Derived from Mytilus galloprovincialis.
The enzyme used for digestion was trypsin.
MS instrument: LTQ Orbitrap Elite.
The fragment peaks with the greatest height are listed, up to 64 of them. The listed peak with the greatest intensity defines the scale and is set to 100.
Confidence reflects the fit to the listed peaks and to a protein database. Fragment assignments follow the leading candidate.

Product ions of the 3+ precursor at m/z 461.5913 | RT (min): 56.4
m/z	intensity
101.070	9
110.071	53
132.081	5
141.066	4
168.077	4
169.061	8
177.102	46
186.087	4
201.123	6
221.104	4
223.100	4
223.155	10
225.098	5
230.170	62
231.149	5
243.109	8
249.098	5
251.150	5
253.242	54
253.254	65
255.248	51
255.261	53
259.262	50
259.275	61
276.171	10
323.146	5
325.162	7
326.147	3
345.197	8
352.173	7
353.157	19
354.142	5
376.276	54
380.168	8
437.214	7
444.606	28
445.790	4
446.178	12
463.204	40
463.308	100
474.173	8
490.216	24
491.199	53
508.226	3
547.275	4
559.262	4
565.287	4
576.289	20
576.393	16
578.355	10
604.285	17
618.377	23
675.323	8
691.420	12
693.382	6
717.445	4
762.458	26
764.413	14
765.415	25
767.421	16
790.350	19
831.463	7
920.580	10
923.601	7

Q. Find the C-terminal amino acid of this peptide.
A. Lysine [K].

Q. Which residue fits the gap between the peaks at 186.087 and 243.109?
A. The spacing comes out at 57.022. That corresponds to glycine (G), residue mass 57.021.

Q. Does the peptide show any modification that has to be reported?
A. Yes, namely a TMT 6/10/11-plex tag on K11.

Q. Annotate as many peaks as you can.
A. 101.070 a1, 110.071 Imm-H, 168.077 b2-H2O, 169.061 b2-NH3, 186.087 b2, 223.155 y2-H2O++, 225.098 b3-H2O, 230.170 tag ion, 243.109 b3, 323.146 internal GQH, 353.157 b4-H2O, 354.142 b4-NH3, 376.276 y1, 380.168 internal GGQH, 437.214 internal HIAD, 463.308 y2, 490.216 b5-H2O, 491.199 b5-NH3, 508.226 b5, 576.393 y3, 604.285 b6-NH3, 675.323 b7-NH3, 691.420 y4, 762.458 y5, 790.350 b8-NH3

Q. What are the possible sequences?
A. {"QGGQHIADISK[+229.1629]": "99%"}